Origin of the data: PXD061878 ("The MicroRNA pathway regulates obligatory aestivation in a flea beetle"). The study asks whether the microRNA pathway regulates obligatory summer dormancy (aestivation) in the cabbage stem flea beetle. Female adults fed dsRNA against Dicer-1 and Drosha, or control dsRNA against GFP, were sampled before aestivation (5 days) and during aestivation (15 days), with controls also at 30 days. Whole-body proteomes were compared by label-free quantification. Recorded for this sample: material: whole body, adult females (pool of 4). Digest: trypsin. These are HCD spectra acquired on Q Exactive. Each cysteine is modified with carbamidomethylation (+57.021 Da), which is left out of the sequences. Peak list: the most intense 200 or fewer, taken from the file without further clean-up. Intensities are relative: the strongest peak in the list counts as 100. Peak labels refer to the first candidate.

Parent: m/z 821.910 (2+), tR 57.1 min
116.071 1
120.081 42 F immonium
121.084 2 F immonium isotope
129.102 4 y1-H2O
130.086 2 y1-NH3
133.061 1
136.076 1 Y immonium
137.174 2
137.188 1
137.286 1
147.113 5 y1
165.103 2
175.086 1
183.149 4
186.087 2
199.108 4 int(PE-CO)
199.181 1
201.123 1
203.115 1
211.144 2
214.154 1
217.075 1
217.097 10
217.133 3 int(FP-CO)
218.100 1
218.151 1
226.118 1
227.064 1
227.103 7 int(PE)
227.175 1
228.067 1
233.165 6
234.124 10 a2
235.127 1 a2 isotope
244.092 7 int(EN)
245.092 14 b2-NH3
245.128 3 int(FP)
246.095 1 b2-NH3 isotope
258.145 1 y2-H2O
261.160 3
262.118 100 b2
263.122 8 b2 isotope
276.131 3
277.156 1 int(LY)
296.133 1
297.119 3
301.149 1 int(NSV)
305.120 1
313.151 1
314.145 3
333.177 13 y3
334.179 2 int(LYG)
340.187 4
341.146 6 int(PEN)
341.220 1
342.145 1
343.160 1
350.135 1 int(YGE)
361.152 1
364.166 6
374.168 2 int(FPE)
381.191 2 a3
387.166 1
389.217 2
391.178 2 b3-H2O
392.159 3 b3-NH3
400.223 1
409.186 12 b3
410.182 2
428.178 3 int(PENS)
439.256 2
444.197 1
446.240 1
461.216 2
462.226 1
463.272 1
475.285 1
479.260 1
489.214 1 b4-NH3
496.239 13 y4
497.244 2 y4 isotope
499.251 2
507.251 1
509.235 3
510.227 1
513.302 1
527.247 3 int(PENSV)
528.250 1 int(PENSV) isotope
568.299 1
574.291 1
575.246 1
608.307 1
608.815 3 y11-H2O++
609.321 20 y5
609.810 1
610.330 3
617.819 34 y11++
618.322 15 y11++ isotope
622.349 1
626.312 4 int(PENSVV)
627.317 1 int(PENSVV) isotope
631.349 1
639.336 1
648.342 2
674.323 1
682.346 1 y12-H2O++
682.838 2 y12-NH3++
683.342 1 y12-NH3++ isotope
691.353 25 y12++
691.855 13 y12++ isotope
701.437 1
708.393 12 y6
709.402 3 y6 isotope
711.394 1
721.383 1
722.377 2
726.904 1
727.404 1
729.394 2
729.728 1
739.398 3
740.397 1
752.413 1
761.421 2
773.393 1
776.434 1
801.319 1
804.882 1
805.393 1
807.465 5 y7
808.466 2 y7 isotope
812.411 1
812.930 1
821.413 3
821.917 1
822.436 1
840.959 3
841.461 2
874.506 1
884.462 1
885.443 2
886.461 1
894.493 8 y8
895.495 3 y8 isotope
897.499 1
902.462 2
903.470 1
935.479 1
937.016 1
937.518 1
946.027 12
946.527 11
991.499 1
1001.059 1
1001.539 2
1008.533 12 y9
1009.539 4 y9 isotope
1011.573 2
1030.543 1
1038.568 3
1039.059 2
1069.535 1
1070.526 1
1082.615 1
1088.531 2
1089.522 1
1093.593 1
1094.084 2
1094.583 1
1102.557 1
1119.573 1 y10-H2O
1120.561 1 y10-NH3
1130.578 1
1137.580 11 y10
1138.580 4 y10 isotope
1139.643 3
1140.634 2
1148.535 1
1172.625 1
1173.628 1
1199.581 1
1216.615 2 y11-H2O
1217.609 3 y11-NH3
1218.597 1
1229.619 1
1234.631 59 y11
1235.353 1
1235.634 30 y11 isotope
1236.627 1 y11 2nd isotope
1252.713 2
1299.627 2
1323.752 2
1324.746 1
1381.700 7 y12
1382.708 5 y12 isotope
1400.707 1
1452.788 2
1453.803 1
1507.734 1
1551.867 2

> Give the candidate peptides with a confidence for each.
FNFPENSVVLYGEK
Estimated probability: 99%
Competing matches: -